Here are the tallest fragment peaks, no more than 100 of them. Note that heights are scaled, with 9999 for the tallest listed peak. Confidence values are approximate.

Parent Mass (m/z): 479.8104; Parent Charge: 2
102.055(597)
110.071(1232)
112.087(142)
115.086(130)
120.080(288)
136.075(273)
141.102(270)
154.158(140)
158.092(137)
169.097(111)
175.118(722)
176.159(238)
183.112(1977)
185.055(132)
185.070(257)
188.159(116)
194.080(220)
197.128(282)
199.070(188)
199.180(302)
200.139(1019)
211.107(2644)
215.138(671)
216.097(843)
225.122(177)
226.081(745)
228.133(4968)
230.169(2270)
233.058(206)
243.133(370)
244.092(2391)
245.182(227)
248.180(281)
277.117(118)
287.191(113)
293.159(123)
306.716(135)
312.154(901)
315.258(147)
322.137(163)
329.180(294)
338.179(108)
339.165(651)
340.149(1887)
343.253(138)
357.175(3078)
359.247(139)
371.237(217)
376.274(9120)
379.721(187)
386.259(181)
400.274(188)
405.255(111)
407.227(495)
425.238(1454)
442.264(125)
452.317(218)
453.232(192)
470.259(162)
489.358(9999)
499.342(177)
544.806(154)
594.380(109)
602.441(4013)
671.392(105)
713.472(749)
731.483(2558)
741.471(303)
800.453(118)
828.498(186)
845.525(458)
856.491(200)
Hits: {"GLGELLK(tmt)": 0.85}
PTMs: a TMT 6/10/11-plex tag on K7 | Calculated monoisotopic mass: 957.6062 Da | Error: +0.1 ppm | Intensity explained: 64% | Protein's organism: Nematostella vectensis | Residues the ladder does not order: G1-G3
Interpreted peaks: {"102.055": "immonium E", "200.139": "a3", "215.138": "internal EL-CO", "225.122": "internal EL-H2O", "228.133": "b3", "230.169": "tag ion", "243.133": "internal EL", "329.180": "a4", "339.165": "b4-H2O", "357.175": "b4", "359.247": "y1-NH3", "376.274": "y1", "442.264": "a5", "470.259": "b5", "489.358": "y2", "602.441": "y3", "713.472": "y4-H2O", "731.483": "y4"}

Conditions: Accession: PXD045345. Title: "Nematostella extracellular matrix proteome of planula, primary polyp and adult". The sample originates from Nematostella vectensis. Conditions of this sample: material: decellularized mesoglea (extracellular matrix). The peptides result from digestion with trypsin. MS/MS acquired on Q Exactive.